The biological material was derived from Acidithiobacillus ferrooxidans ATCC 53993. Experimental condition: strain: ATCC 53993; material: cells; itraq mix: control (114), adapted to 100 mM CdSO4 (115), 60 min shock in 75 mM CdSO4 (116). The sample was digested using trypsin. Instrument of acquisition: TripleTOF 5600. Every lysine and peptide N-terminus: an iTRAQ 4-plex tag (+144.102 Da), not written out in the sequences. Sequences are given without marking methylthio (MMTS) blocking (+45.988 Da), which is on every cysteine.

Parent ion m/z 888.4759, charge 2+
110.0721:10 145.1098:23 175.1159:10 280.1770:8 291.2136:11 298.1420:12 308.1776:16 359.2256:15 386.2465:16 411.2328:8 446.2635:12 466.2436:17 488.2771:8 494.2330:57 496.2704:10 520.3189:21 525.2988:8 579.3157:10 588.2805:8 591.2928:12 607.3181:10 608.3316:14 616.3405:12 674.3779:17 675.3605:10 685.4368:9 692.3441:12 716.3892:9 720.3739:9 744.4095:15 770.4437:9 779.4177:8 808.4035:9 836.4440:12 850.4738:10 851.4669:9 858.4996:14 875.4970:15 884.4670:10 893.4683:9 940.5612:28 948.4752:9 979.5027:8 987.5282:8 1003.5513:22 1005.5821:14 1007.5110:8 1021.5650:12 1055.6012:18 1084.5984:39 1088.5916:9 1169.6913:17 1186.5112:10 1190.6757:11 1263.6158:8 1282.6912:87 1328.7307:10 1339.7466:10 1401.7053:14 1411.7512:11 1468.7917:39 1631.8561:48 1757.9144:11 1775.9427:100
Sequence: YGEPTPEALVESALR, 99%
Modifications: only the fixed ones | Calculated monoisotopic mass: 1774.9223 Da | Backbone bonds with an ion: 10 of 14 | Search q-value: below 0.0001 | From protein: 4-hydroxy-3-methylbut-2-en-1-yl diphosphate synthase (flavodoxin) (ispG, B5EJF3) | Protein positions: 149-163 | Measured neutral mass: 1774.937 Da | Residues the ladder does not order: A8-L9, V10-E11, S12-L14
Peaks accounted for: 145.1098: tag ion; 175.1159: y1; 280.1770: a1; 308.1776: b1; 446.2635: y4; 466.2436: a3; 494.2330: b3; 591.2928: b4; 674.3779: y6; 692.3441: b5; 770.4437: y7-NH3; 858.4996: y8; 987.5282: y9; 1084.5984: y10; 1282.6912: y12; 1411.7512: y13; 1468.7917: y14